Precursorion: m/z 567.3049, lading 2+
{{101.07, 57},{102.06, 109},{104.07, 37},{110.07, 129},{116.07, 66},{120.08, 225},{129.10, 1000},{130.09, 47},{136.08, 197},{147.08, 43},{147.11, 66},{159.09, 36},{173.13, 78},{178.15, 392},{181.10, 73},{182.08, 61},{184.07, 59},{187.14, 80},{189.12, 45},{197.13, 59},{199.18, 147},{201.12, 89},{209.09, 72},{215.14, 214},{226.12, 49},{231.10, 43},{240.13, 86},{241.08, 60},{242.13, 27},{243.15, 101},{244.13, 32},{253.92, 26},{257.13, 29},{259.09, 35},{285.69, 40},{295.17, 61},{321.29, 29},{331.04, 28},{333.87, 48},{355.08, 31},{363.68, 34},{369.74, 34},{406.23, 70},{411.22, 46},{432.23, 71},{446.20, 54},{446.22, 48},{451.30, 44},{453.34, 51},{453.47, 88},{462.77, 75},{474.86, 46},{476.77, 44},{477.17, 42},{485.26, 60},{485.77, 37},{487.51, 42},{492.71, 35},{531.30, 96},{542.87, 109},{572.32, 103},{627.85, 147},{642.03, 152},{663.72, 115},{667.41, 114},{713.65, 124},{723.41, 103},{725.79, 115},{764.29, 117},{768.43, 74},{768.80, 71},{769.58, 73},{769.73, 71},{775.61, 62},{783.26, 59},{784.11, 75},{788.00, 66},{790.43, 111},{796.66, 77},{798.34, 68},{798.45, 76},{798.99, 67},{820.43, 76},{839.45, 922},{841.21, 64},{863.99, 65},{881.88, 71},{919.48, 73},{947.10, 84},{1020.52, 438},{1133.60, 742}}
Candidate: LTEKMVHIY
How sure: very high
Calculated mass: 1132.5951 Da; Mass error: +0.2 ppm; Bonds covered: 7 of 8; Protein: E3 ubiquitin-protein ligase RFWD3 (RFWD3, Q6PCD5); Position in protein: 763-771; Species: Homo sapiens; Measured neutral mass: 1132.595 Da; Order taken from the database: K4-M5
Annotation:
y1 +Y 182.08
y2 +I 295.17
y3 +H 432.23
y4 +V 531.30
y6 +KM 790.43
y7 +E 919.48
y8 +T 1020.52
b2 +LT 215.14
b7 839.45
b8++ +I 476.77
b2-H2O 197.13
b7-H2O++ 411.22
a2 187.14
prec 1133.60
immonium E 102.06
immonium H 110.07
immonium Y 136.08

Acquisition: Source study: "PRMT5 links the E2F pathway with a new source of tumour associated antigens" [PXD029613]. The biological material was derived from Homo sapiens. Protease treatment was omitted before the peptides were measured. Instrument | Orbitrap Fusion Lumos.